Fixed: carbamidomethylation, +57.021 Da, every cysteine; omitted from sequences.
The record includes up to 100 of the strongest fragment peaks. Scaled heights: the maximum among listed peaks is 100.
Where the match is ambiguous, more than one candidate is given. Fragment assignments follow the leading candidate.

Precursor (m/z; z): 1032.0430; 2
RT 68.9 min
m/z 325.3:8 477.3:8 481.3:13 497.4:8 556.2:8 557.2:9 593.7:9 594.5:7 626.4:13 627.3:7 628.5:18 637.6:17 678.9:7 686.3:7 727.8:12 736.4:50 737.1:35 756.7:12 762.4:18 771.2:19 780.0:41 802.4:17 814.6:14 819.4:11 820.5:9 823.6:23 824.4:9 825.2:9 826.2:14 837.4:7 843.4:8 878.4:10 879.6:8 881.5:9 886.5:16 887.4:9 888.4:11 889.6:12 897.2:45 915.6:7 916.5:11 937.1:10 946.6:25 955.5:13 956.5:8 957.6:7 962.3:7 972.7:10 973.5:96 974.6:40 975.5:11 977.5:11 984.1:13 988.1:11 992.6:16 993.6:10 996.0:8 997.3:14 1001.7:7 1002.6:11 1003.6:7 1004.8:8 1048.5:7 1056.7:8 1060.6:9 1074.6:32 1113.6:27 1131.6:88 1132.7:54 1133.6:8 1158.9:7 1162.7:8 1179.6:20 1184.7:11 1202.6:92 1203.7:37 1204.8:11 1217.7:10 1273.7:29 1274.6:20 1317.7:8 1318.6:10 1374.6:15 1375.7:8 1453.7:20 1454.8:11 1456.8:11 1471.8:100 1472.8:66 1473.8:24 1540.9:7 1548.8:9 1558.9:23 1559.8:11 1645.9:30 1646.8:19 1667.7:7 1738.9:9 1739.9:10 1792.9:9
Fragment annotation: y3 +GLK(+8.01) at 325.3, y5 +TA at 497.4, y6 +E at 626.4, y7 +K(+8.01) at 762.4, y9 +PN at 973.5, y10 +T at 1074.6, y11 +G at 1131.6, y12 +A at 1202.6, y13 +A at 1273.7, y14 +T at 1374.6, y15 +P at 1471.8, y15++ at 736.4, y16 +S at 1558.9, y16++ at 780.0, y17 +S at 1645.9, y17++ at 823.6, y18 +F at 1792.9, y18++ at 897.2, b17 at 1667.7, b18 +A at 1738.9, y9-H2O at 955.5, y10-H2O at 1056.7, y11-H2O at 1113.6, y14-H2O++ at 678.9, y16-H2O at 1540.9, b9-H2O at 843.4, b16-H2O at 1548.8, a5 at 477.3, y6 13C at 627.3, y9 13C at 974.6, y11 13C at 1132.7, y12 13C at 1203.7, y13 13C at 1274.6, y14 13C at 1375.7, y15 13C at 1472.8, y16 13C at 1559.8, y17 13C at 1646.8, b18 13C at 1739.9
Leading candidate: GNVFSSPTAAGTPNK(+8.01)ETAGLK(+8.01)
Probability: 0.99
Modified residues: a heavy SILAC label on K15 and a heavy SILAC label on K21
Monoisotopic mass: 2062.0666 Da
Error: +2.4 ppm
Matched intensity: 60%
Protein match: Caldesmon (CALD1, Q05682)
Location: 719-739
Organism: Homo sapiens
Measured neutral mass: 2062.071 Da
Residues whose order the peaks leave open: G1-V3, P13-N14, G19-K21

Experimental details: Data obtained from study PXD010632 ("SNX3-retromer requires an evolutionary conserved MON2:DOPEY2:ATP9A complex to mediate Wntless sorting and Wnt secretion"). Species sampled: Homo sapiens. Sample details: strain: RPE-1; material: cell lysate; extract: GFP nanotrap immunoprecipitation; silac channels: GFP (light), GFP-SNX3 (medium), GFP-SNX12 (heavy). Peptides were produced with trypsin as the protease. How were the spectra acquired? On LTQ Orbitrap Velos, using CID. Fragment masses are of low resolution, good to about 0.5 m/z.